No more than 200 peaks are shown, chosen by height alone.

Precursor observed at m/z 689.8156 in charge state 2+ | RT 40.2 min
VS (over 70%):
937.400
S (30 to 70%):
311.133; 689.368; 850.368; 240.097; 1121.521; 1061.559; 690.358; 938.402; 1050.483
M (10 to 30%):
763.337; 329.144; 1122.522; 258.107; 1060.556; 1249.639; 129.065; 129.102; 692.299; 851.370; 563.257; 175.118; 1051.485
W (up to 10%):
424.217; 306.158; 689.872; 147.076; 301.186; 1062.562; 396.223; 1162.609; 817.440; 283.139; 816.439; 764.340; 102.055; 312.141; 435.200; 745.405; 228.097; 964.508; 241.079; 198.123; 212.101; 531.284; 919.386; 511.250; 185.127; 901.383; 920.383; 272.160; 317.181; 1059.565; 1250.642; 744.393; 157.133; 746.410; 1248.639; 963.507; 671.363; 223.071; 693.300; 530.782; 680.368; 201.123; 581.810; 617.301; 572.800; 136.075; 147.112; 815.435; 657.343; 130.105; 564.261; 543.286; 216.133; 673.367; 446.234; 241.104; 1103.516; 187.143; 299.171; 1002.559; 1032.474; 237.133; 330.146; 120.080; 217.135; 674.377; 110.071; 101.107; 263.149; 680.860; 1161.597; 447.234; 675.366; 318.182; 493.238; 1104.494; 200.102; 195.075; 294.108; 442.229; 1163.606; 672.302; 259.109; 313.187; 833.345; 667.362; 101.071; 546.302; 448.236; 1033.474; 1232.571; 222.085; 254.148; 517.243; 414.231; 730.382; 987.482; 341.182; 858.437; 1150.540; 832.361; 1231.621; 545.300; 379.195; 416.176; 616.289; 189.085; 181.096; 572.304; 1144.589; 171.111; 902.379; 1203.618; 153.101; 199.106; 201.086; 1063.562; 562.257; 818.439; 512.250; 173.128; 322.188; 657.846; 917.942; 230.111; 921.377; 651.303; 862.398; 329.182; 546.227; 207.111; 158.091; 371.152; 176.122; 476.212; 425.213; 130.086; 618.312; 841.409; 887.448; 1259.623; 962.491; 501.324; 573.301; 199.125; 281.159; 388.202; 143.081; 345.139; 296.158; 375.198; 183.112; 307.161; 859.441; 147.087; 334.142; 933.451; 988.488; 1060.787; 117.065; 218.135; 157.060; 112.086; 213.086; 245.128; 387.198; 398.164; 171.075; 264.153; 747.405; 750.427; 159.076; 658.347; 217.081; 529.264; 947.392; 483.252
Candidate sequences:
  EQALSSAEQEMR	almost certain, 99%
PTMs: none; Formula: C54H91N17O23S; Monoisotopic mass: 1377.6194 Da; Precursor mass error: -2.0 ppm; Protein match: Lipoprotein (VC_1896, Q9KQV2); Position in protein: 178-189; Protein's organism: Vibrio cholerae
Peak labels: 937.400 y8, 311.133 b3-H2O, 850.368 y7, 240.097 b2-H2O, 1121.521 y10, 938.402 y8 M+1, 1050.483 y9, 763.337 y6, 329.144 b3, 1122.522 y10 M+1, 258.107 b2, 692.299 y5, 851.370 y7 M+1, 563.257 y4, 175.118 y1, 1051.485 y9 M+1, 424.217 b4-H2O, 306.158 y2, 764.340 y6 M+1, 102.055 a1, 435.200 y3, 241.079 b2-NH3, 919.386 y8-H2O, 511.250 b5-H2O, 185.127 int. AL, 920.383 y8-H2O M+1, 272.160 int. ALS, 157.133 int. AL-CO, 693.300 y5 M+1, 201.123 int. LS, 564.261 y4 M+1, 1103.516 y10-H2O, 1032.474 y9-H2O, 330.146 b3 M+1, 1104.494 y10-NH3, 200.102 int. QA, 442.229 b4, 259.109 b2 M+1, 313.187 int. QAL, 833.345 y7-NH3, 101.071 imm(Q), 1033.474 y9-H2O M+1, 254.148 int. ALS-H2O, 414.231 a4, 832.361 y7-H2O, 416.176 int. SAEQ, 616.289 b6, 201.086 int. AE, 512.250 b5-H2O M+1, 173.128 int. LS-CO, 230.111 a2, 546.227 y4-NH3, 158.091 y1-NH3, 176.122 y1 M+1, 183.112 int. LS-H2O, 307.161 y2 M+1, 112.086 imm(R-NH3), 159.076 int. SA, 529.264 b5

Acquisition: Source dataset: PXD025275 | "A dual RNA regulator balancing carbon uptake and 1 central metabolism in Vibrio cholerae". Derived from Vibrio cholerae O1 biovar El Tor str. N16961. The sample: material: cell lysate immunoprecipitate; genotype: wild type with SPA-tagged vcdP over-expression plasmid; treatment: anti-FLAG pull-down; medium: LB; time: mid-log phase. The digesting enzyme was trypsin. Note that the data were acquired on Q Exactive Plus with HCD fragmentation.